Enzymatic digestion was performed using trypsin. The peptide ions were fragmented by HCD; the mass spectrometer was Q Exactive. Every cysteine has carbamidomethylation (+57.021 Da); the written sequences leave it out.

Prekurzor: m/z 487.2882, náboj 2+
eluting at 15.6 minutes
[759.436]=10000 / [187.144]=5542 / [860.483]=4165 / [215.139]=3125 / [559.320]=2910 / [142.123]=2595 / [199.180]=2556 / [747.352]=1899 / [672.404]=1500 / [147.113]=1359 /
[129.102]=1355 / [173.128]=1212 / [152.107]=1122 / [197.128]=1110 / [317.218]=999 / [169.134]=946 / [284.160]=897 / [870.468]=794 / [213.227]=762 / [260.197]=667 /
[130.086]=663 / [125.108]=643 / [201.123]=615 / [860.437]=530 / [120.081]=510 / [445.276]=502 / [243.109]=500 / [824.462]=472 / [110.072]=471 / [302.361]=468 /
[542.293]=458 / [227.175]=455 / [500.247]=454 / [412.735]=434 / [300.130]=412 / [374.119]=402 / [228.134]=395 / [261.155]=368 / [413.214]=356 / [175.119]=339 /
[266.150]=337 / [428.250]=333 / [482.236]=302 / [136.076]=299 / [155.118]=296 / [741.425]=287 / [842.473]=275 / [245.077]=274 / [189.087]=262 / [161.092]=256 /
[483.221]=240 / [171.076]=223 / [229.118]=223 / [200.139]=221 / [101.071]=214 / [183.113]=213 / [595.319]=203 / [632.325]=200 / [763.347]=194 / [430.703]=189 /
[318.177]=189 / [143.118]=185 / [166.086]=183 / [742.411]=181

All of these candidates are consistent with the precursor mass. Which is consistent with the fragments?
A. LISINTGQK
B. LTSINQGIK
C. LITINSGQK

B - LTSINQGIK.

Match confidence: confident, 99%
Explained peaks: 147.113 y1 +K, 260.197 y2 +I, 317.218 y3 +G, 445.276 y4 +Q, 559.320 y5 +N, 672.404 y6 +I, 759.436 y7 +S, 860.483 y8 +T, 215.139 b2 +LT, 129.102 y1-H2O, 130.086 y1-NH3, 428.250 y4-NH3, 542.293 y5-NH3, 741.425 y7-H2O, 742.411 y7-NH3, 842.473 y8-H2O, 197.128 b2-H2O, 284.160 b3-H2O, 187.144 a2, 161.092 int(TS-CO), 171.076 int(TS-H2O), 173.128 int(SI-CO), 183.113 int(SI-H2O), 189.087 int(TS), 200.139 int(IN-CO), 201.123 int(SI), 228.134 int(IN), 243.109 int(NQ), 300.130 int(NQG), 413.214 int(INQG), 101.071 imm. Q